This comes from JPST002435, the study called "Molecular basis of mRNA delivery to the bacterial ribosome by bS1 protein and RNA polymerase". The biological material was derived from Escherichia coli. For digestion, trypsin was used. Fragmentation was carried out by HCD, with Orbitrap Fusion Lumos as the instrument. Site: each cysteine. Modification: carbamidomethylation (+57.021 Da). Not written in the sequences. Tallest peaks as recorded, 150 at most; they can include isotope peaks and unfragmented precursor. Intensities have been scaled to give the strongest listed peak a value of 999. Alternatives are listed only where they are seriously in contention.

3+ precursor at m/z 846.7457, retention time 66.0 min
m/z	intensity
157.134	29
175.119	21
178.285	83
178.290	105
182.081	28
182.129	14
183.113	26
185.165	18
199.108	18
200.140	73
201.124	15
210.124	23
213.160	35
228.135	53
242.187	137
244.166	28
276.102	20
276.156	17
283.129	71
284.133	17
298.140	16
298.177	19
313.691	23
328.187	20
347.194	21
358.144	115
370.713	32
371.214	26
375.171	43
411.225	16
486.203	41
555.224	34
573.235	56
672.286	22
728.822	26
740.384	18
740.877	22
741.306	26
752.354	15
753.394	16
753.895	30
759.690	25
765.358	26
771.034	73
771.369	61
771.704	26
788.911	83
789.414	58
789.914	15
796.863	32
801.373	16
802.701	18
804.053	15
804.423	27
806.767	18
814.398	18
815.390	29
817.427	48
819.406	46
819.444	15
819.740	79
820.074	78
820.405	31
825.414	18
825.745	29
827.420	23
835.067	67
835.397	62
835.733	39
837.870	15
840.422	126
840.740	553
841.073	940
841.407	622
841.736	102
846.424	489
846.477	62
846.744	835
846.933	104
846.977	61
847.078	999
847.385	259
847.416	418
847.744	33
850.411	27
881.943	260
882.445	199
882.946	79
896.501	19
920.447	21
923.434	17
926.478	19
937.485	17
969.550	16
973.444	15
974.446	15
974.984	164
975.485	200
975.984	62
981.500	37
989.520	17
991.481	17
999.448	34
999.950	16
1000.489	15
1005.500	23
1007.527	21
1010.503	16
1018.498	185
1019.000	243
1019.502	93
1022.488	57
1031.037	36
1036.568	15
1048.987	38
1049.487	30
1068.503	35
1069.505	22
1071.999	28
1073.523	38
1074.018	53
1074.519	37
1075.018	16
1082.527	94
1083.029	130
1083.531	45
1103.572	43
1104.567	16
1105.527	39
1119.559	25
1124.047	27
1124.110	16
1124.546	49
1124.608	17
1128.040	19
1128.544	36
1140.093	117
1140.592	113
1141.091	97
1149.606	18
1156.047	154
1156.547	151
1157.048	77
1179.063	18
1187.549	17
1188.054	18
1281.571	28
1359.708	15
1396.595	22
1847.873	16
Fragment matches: 200.140: a2 | 210.124: b2-H2O | 228.135: b2 | 276.102: int. M(ox)Q | 276.156: y2 | 347.194: y3 | 358.144: b3-NH3 | 375.171: b3 | 486.203: b4-NH3 | 573.235: b5-NH3 | 753.394: y12++ | 771.034: y19+++ | 771.369: y19+++ M+1 | 771.704: y19+++ M+2 | 788.911: y13++ | 789.414: y13++ M+1 | 789.914: y13++ M+2 | 804.053: y20+++ | 825.414: p-CH4SO+++ | 825.745: p-CH4SO+++ M+1 | 840.740: p-H2O+++ | 841.073: p-NH3+++ | 841.407: p-NH3+++ M+1 | 841.736: p-NH3+++ M+2 | 846.744: p+++ | 847.078: p+++ M+1 | 847.416: p+++ M+2 | 847.744: p+++ M+3 | 881.943: y15++ | 882.445: y15++ M+1 | 882.946: y15++ M+2 | 974.984: y16++ | 975.485: y16++ M+1 | 975.984: y16++ M+2 | 1018.498: y17++ | 1019.000: y17++ M+1 | 1019.502: y17++ M+2 | 1073.523: y18-H2O++ | 1074.018: y18-H2O++ M+1 | 1074.519: y18-H2O++ M+2 | 1075.018: y18-H2O++ M+3 | 1082.527: y18++ | 1083.029: y18++ M+1 | 1083.531: y18++ M+2 | 1124.047: y19-CH4SO++ | 1124.546: y19-CH4SO++ M+1 | 1156.047: y19++ | 1156.547: y19++ M+1 | 1157.048: y19++ M+2 | 1187.549: b20-H2O++ | 1188.054: b20-H2O++ M+1 | 1359.708: y11-NH3
Likeliest peptide: QVM(ox)QSWADAEW(diox)FLNRPALAEK
Confidence: 0.35
Other candidates: none found